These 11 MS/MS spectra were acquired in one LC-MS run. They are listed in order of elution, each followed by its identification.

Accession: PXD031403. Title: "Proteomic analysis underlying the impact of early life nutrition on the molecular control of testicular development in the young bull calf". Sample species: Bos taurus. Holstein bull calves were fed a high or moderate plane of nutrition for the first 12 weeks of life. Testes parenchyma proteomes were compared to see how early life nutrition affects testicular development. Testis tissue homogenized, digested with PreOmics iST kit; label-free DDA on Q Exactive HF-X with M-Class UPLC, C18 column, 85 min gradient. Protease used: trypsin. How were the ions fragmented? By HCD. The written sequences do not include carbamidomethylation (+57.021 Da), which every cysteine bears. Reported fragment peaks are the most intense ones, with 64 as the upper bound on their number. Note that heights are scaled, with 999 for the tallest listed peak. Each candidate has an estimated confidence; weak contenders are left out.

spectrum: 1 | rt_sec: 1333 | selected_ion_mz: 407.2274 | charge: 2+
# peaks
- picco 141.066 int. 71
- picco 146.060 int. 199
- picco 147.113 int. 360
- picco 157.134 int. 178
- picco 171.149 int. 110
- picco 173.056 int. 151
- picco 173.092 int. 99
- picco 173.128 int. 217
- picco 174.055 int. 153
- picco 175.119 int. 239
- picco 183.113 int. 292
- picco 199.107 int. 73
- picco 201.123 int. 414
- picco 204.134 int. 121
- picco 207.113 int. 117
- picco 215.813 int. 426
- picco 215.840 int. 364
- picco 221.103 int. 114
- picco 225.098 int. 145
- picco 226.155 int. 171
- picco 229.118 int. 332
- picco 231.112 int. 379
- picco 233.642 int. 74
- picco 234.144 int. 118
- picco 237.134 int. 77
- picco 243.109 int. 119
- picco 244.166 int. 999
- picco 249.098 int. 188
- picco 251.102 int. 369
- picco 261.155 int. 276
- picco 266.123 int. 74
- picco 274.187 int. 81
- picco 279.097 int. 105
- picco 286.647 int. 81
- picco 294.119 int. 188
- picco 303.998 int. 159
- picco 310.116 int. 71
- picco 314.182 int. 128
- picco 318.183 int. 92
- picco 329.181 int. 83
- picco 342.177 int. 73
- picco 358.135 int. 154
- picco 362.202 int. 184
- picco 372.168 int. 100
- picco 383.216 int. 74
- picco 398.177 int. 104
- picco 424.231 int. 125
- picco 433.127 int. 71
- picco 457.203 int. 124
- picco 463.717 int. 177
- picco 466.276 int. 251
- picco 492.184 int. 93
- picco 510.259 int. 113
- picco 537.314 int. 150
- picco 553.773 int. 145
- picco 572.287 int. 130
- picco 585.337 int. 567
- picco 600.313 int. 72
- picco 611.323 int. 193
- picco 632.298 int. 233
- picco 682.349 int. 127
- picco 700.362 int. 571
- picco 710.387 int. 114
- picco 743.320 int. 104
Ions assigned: 147.113 y1 +K, 244.166 y2 +P, 585.337 y7, 700.362 y8 +D, 229.118 b2 +LD, 226.155 y2-H2O, 682.349 y8-H2O, 201.123 a2, 243.109 internal-GGGA
Candidates:
  LDGGGAVPK, 95%
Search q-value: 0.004

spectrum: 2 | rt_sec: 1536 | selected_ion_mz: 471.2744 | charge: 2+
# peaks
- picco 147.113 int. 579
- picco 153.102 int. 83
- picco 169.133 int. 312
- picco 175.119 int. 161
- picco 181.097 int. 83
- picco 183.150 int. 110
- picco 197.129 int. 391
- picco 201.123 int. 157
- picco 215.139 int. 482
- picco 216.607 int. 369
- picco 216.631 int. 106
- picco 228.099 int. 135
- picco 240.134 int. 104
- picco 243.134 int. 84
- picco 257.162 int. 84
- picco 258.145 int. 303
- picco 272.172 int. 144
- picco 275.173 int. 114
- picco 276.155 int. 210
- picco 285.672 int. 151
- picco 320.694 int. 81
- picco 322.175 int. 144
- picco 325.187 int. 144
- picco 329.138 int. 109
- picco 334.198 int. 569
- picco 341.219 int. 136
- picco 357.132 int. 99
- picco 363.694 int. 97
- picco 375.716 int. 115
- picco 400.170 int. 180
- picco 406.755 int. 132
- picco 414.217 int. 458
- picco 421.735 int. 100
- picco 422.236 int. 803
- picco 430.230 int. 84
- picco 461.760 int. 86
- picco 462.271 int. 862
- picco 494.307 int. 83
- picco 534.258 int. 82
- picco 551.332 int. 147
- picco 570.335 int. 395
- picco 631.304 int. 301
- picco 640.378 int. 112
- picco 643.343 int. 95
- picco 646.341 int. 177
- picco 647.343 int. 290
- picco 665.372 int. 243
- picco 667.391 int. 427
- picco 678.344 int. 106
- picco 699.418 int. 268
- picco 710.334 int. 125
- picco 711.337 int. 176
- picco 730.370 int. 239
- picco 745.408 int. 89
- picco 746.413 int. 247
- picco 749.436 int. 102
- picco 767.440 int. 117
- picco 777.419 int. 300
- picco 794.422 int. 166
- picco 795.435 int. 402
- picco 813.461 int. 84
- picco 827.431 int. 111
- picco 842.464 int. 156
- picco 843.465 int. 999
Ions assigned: 147.113 y1 +K, 276.155 y2 +E, 430.230 y4 +GP, 699.418 y6 +LR, 406.755 y7++ +L, 243.134 b2 +EL, 795.435 b7, 258.145 y2-H2O, 494.307 b4-H2O, 551.332 b5-H2O, 325.187 b6-NH3++, 777.419 b7-H2O, 215.139 a2, 767.440 a7, 462.271 precursor-H2O++
Candidates:
  ELLRGPEK, 98%
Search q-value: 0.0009

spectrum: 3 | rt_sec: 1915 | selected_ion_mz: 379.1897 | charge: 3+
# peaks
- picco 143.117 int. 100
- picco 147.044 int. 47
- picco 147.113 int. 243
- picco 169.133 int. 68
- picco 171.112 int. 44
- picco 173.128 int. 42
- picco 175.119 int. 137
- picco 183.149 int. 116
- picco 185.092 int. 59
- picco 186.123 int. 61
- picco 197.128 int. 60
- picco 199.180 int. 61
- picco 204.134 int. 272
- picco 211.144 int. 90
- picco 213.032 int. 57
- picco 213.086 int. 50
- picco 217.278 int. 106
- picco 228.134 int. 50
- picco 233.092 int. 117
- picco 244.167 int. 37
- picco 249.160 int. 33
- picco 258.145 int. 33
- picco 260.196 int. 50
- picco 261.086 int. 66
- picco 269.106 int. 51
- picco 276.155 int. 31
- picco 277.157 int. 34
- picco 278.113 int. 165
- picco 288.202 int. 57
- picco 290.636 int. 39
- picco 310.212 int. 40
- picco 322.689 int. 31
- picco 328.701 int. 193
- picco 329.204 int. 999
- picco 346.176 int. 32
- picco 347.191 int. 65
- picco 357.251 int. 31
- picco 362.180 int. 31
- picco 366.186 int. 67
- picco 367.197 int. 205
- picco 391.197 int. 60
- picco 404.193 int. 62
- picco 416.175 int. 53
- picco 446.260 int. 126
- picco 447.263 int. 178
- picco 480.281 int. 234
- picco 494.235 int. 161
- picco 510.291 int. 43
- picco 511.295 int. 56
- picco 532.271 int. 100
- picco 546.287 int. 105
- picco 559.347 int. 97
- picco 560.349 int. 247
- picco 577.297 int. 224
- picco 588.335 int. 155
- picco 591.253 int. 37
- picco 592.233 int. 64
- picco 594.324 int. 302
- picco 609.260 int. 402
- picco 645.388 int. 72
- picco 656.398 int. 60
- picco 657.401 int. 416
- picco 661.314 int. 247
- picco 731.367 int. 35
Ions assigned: 147.113 y1 +K, 260.196 y2 +L, 510.291 y4 +YS, 404.193 y6++ +CH
Candidates:
  QSLCHYSLK, 90%
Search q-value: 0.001

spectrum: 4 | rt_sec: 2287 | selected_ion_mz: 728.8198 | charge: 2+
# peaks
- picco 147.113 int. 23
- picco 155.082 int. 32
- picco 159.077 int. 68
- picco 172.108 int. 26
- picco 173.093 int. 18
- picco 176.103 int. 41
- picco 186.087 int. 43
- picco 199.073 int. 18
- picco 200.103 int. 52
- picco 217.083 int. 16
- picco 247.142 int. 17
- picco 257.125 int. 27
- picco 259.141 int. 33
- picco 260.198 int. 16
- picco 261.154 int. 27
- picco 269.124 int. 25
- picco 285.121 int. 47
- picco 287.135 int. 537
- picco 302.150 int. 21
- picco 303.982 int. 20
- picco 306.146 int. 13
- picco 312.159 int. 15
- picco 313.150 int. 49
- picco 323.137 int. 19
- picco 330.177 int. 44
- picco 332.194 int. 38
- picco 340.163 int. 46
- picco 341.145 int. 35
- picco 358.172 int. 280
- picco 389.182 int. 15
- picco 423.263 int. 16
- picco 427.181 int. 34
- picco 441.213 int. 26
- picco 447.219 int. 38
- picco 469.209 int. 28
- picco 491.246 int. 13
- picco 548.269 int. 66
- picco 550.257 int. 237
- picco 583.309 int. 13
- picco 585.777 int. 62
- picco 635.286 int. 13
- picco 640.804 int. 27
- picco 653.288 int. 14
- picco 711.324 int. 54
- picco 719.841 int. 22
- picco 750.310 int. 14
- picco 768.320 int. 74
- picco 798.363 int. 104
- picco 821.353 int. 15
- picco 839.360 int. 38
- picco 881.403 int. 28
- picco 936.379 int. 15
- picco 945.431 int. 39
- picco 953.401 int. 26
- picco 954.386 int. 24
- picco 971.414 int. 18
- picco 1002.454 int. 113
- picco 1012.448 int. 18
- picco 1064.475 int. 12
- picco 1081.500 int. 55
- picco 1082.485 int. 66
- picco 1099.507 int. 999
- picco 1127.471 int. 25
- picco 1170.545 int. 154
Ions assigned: 881.403 y8, 441.213 y8++, 1012.448 y9 +M, 1127.471 y10 +D, 217.083 b2 +ES, 330.177 y6-H2O++, 199.073 b2-H2O, 312.159 b3-H2O, 427.181 b4-H2O
Candidates:
  ESIDMGM[Oxidation]NSSKIE, 85%
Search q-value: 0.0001
Likely interfering peptide: TGQAPGFSYTDANK, 2+, precursor 728.84. Ions: 147.113 y1, 159.077 b2, 287.135 b3, 332.194 y3, 358.172 b4, 447.219 y4, 548.269 y5, 798.363 y7, 945.431 y8, 1002.454 y9, 1099.507 y10, 1170.545 y11

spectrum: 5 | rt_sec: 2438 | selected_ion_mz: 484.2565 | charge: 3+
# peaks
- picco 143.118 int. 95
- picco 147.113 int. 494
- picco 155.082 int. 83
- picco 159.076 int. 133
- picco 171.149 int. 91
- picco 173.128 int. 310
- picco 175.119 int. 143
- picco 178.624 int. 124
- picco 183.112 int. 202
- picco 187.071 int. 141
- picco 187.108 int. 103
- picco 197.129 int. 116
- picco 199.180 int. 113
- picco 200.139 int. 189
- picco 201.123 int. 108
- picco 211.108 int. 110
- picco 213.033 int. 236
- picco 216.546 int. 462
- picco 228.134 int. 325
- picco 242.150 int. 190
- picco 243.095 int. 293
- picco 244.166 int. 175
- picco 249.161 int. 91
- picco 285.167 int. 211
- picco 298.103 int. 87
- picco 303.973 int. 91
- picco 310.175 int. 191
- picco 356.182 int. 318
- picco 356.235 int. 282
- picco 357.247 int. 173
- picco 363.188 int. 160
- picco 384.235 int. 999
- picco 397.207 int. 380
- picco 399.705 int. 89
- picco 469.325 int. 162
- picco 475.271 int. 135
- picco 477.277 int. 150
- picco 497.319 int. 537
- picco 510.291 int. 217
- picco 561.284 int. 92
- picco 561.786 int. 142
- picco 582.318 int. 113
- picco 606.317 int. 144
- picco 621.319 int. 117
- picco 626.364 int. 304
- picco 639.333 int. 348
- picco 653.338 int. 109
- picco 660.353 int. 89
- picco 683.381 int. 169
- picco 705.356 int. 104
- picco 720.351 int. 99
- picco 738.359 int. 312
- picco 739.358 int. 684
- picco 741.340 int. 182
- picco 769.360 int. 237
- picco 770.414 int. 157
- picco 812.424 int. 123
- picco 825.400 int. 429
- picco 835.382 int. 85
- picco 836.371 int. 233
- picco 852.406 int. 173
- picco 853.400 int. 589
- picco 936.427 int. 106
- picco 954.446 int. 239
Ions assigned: 147.113 y1 +K, 310.175 y2 +Y, 397.207 y3 +S, 510.291 y4 +I, 639.333 y5 +E, 825.400 y7 +GE, 954.446 y8 +E, 285.167 b2 +RQ, 384.235 b3 +V, 497.319 b4 +L, 249.161 b4++, 626.364 b5 +E, 683.381 b6 +G, 812.424 b7 +E, 621.319 y5-H2O, 936.427 y8-H2O, 469.325 a4
Candidates:
  RQVLEGEEISYK, 99%
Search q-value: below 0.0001

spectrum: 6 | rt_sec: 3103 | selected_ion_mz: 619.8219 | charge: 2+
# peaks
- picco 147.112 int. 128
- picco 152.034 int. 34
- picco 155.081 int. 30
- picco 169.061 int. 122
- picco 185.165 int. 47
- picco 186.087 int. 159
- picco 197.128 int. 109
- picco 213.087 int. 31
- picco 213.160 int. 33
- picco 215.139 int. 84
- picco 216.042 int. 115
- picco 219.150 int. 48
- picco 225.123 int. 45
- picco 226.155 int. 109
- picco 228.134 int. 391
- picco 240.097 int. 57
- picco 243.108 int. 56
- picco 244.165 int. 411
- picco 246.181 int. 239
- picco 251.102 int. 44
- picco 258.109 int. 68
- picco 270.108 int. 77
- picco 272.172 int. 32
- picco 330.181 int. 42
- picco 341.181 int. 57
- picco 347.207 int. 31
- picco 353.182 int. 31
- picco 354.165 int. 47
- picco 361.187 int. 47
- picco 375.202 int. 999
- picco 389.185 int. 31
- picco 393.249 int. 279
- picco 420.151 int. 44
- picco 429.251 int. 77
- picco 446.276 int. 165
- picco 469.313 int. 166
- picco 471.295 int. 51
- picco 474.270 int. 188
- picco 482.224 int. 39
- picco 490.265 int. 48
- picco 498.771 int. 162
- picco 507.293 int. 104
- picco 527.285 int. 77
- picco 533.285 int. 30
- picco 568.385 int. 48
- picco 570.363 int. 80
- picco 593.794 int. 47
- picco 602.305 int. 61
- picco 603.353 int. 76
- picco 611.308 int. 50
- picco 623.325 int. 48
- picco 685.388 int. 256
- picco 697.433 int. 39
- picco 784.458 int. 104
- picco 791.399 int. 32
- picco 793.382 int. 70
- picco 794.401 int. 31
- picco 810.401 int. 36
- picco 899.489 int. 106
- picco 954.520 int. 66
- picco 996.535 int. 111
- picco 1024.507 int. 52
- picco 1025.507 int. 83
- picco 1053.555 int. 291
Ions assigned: 147.112 y1 +K, 244.165 y2 +P, 471.295 y4 +NL, 570.363 y5 +V, 685.388 y6 +D, 784.458 y7 +V, 899.489 y8 +D, 996.535 y9 +P, 498.771 y9++, 1053.555 y10 +G, 527.285 y10++, 186.087 b2 +GQ, 243.108 b3 +G, 226.155 y2-H2O, 490.265 y9-NH3++, 169.061 b2-NH3, 611.308 precursor-NH3++, 270.108 internal-GPD
Candidates:
  GQGPDVDVNLPK, 99%
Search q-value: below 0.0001

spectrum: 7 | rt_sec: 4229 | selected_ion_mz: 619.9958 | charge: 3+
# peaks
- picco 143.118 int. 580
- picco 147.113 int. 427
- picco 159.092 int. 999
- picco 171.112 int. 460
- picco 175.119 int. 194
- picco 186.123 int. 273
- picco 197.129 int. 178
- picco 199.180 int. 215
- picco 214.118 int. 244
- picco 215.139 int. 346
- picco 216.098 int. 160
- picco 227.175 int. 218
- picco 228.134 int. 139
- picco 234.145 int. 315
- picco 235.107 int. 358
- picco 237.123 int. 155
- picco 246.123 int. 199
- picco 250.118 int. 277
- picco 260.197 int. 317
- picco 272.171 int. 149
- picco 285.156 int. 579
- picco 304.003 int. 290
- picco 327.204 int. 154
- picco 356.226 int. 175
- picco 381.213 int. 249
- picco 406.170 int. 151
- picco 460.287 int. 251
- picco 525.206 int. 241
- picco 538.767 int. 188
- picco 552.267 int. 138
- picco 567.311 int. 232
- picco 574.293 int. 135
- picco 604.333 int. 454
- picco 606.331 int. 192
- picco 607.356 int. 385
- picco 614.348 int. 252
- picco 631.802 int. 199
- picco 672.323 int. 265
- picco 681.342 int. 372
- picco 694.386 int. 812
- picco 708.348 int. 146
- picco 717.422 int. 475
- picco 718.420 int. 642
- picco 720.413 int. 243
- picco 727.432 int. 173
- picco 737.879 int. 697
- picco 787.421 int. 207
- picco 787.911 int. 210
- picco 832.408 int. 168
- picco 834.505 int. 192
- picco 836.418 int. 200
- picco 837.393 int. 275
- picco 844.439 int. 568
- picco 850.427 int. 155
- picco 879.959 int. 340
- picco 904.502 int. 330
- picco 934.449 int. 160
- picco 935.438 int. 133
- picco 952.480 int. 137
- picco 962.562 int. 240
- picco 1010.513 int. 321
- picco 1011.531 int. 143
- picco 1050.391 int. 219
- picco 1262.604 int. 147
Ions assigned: 147.113 y1 +K, 234.145 y2 +S, 381.213 y3 +F, 567.311 y5 +SV, 1010.513 y9, 574.293 y10++ +H, 1262.604 y11 +D, 631.802 y11++, 681.342 y12++ +V, 737.879 y13++ +I, 787.421 y14++ +V, 844.439 y15++ +N, 879.959 y16++ +A, 171.112 b2 +VA, 285.156 b3 +N, 672.323 y12-H2O++, 694.386 b7-NH3, 143.118 a2, 327.204 internal-NVI
Candidates:
  VANVIVDHSLQDSVFSK, 99%
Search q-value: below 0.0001

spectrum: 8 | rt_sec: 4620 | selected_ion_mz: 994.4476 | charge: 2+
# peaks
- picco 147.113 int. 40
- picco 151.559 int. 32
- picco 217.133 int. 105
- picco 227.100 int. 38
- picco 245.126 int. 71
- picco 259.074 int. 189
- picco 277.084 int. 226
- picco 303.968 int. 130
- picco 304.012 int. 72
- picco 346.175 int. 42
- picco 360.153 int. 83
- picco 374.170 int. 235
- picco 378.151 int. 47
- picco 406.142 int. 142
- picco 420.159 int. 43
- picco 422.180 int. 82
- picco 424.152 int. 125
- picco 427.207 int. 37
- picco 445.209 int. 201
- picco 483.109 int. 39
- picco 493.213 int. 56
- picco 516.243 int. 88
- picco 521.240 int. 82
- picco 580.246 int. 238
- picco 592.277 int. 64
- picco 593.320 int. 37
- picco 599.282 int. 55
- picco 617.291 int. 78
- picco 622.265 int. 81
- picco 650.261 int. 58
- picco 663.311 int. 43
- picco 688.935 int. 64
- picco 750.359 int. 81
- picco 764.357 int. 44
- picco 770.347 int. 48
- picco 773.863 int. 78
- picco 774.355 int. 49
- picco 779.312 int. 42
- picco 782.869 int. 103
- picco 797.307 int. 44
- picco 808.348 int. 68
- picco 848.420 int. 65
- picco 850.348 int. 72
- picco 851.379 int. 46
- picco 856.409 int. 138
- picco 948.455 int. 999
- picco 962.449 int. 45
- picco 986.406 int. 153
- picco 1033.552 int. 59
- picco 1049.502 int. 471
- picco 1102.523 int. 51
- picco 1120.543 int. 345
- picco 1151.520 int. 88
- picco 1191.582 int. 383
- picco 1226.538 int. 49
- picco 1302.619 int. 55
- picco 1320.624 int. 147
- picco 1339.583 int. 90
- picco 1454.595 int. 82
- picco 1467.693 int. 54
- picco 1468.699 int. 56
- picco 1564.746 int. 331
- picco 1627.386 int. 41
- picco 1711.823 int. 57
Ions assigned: 422.180 y3 +SCR, 493.213 y4 +A, 580.246 y5 +S, 750.359 y7 +GI, 948.455 y9 +PT, 1049.502 y10 +T, 1120.543 y11 +A, 1191.582 y12 +A, 1320.624 y13 +E, 1467.693 y14 +F, 1564.746 y15 +P, 782.869 y15++, 1711.823 y16 +F, 856.409 y16++, 277.084 b2 +EM[Oxidation], 424.152 b3 +F, 797.307 b6 +PFE, 516.243 y10-H2O++, 1102.523 y11-H2O, 1302.619 y13-H2O, 773.863 y15-H2O++, 774.355 y15-NH3++, 259.074 b2-H2O, 360.153 b3-CH4SO, 406.142 b3-H2O, 650.261 b5-H2O, 779.312 b6-H2O, 850.348 b7-H2O, 962.449 precursor-CH4SO++, 217.133 internal-FP-CO, 245.126 internal-FP, 374.170 internal-PFE, 445.209 internal-PFEA, 521.240 internal-FPFE, 617.291 internal-PFEAAT, 1468.699 y14 isotope
Candidates:
  EM[Oxidation]FPFEAATPTGISASCR, 99%
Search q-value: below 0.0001

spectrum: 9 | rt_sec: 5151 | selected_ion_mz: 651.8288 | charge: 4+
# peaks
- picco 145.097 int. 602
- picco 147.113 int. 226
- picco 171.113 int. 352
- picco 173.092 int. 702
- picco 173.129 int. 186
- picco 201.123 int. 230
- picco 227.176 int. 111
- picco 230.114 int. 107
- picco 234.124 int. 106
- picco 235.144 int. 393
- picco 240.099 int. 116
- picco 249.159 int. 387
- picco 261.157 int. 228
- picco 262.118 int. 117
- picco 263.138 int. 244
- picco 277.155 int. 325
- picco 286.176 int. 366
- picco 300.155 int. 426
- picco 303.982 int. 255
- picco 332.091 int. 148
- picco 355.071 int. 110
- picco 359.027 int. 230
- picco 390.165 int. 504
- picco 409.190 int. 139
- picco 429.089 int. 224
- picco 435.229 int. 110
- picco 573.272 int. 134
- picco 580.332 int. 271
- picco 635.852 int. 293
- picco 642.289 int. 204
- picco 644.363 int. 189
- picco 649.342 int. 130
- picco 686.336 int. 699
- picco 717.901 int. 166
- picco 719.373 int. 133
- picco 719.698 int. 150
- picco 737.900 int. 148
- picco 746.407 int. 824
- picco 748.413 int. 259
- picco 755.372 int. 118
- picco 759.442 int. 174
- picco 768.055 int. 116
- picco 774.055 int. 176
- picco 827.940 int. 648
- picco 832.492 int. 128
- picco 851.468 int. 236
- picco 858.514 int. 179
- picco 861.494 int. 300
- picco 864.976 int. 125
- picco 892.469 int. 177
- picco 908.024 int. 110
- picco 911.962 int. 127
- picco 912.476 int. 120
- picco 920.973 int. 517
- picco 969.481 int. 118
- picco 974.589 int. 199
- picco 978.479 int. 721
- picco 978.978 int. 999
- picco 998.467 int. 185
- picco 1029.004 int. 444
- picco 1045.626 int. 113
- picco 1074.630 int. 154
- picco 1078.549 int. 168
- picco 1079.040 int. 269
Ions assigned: 147.113 y1 +K, 261.157 y3 +GG, 642.289 y6 +HED, 755.372 y7 +L, 998.467 y10 +GGE, 573.272 y11++ +F, 978.479 y18++, 1029.004 y19++ +T, 686.336 y19+++, 1078.549 y20++ +V, 719.373 y20+++, 173.092 b2 +TA, 286.176 b3 +L, 746.407 b7, 969.481 y18-H2O++, 145.097 a2, 262.118 internal-FGG, 300.155 internal-GEL, 978.978 y18++ isotope
Candidates:
  TALYVTPLDRVTEFGGELHEDGGK, 99%
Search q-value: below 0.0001

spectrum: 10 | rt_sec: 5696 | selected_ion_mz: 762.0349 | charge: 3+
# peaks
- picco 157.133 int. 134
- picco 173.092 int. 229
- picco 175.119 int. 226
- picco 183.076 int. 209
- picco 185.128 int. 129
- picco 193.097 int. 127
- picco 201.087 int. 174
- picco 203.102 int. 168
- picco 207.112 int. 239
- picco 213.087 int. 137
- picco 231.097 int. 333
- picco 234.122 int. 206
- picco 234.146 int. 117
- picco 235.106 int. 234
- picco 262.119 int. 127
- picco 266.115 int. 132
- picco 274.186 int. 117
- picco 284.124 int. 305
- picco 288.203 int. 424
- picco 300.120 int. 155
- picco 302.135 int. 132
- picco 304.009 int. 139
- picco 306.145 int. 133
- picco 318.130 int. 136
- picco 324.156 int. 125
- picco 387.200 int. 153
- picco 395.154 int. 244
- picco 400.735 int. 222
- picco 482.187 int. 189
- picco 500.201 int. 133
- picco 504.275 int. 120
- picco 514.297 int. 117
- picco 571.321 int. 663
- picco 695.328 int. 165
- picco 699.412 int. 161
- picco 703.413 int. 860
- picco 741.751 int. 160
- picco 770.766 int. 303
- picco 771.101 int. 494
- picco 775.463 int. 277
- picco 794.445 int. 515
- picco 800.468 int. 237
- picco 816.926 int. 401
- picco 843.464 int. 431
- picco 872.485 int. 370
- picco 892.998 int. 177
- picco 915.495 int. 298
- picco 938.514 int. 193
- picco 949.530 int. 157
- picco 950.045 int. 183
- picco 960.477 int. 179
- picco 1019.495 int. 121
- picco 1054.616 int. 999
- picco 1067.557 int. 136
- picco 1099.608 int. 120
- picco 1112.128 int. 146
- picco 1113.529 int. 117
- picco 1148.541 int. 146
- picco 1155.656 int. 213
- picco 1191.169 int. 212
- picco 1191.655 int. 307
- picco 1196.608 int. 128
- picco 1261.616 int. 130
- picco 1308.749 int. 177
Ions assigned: 234.146 y2 +SK, 775.463 y7, 938.514 y8 +Y, 1067.557 y9 +E, 1196.608 y10 +E, 816.926 y14++, 193.097 a2
Candidates:
  GYGESSAPPEIEEYSLEVLSK, 90%
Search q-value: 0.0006

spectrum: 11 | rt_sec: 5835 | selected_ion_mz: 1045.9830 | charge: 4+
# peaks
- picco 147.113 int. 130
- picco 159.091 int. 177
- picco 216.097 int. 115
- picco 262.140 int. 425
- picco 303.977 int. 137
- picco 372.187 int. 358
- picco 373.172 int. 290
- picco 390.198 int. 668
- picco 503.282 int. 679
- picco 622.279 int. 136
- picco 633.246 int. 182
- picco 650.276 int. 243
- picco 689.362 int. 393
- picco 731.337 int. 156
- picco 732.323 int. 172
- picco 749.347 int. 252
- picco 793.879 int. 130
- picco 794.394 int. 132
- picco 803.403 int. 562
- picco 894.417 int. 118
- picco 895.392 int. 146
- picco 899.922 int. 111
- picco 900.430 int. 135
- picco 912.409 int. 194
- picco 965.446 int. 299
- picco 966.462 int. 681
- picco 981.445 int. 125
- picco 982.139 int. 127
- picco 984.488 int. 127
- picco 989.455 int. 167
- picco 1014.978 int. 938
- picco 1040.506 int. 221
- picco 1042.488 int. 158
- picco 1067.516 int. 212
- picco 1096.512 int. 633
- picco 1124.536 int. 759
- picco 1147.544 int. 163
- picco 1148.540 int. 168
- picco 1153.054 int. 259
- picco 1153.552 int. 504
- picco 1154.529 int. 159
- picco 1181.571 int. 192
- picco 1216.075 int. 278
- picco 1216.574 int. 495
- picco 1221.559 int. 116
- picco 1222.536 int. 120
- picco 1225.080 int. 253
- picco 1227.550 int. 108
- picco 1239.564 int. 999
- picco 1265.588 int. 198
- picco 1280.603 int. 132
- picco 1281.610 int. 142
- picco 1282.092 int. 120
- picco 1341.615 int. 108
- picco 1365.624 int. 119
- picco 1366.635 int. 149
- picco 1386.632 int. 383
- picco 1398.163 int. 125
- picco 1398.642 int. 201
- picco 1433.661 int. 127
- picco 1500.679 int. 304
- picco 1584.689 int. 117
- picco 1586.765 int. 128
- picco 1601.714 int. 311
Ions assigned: 147.113 y1 +K, 262.140 y2 +D, 390.198 y3 +Q, 503.282 y4 +I, 689.362 y5 +W, 803.403 y6 +N, 966.462 y7 +Y, 1067.516 y8 +T, 1124.536 y9 +G, 1239.564 y10 +D, 1386.632 y11 +F, 1500.679 y12 +N, 1601.714 y13 +T, 650.276 b6, 749.347 b7 +V, 912.409 b8 +Y, 1040.506 b9 +K, 1586.765 b15, 793.879 b15++, 899.922 b17++ +PD, 965.446 b18++ +M, 1014.978 b19++ +V, 1096.512 b20++ +Y, 731.337 b20+++, 1153.054 b21++ +L, 1181.571 b22++ +G, 1225.080 b23++ +S, 894.417 b25+++ +MT, 981.445 b27+++ +NF, 372.187 y3-H2O, 373.172 y3-NH3, 1221.559 y10-H2O, 1222.536 y10-NH3, 1584.689 y13-NH3, 633.246 b6-NH3, 732.323 b7-NH3, 895.392 b8-NH3, 1216.075 b23-H2O++, 1216.574 b23-NH3++, 1282.092 b24-NH3++, 622.279 a6, 216.097 internal-TN, 159.091 Imm-W, 900.430 b17++ isotope, 1153.552 b21++ isotope
Candidates:
  YSGDNIVYKPPGHSAPDMVYLGSMTNFDGTYNWIQDK, 99%
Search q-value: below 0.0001